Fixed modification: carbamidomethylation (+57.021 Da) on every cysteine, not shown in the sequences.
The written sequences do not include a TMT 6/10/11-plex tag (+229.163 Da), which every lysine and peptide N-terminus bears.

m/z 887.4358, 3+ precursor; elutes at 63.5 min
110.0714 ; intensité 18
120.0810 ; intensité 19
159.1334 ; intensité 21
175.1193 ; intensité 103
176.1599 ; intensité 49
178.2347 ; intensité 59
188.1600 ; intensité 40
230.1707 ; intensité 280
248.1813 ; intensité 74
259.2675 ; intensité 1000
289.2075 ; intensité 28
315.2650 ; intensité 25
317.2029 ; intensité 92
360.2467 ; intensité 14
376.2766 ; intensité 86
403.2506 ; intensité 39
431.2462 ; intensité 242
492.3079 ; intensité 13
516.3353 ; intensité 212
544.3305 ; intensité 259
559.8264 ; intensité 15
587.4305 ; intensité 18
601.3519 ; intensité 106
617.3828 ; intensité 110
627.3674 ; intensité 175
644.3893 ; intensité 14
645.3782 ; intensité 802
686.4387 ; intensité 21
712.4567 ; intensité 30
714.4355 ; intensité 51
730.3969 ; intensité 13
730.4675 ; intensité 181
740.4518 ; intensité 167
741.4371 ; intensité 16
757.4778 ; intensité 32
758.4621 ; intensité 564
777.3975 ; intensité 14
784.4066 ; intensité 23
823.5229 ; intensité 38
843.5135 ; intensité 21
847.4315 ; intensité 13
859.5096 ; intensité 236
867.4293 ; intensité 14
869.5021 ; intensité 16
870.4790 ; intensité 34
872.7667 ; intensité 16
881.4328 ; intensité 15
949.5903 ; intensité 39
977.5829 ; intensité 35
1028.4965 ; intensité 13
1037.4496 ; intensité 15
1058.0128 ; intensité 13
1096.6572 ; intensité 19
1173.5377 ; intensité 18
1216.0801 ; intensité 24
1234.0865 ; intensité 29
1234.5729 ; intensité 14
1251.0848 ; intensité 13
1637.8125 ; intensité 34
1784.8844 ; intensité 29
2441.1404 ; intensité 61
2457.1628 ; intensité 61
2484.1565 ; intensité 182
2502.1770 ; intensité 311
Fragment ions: y1+ +R at 175.1193, y8+ at 847.4315, y17++ at 1037.4496, b1+ +K at 587.4305, b4+ +FNE at 977.5829, b13++ at 1028.4965, b17-H2O++ at 1234.5729, a4+ at 949.5903, precursor-H2O+++ at 881.4328, Imm-F at 120.0810, tag ion at 230.1707
Leading candidate: KFNEFTEQCFAGNSLTER and an aluminium ion in place of three protons (+23.958 Da), position not fixed by the fragments
Confidence: speculative, 30%
Next best: anything else (fair, 70%)
Precursor neutral mass: 2659.286 Da

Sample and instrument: Biological source: Bacillus subtilis PY79. Sample details: strain: PY79; material: mature spores; extract: high pH reversed-phase peptide fraction; fraction: 5. Proteolysis was carried out with trypsin. Instrument for these spectra: Orbitrap Fusion.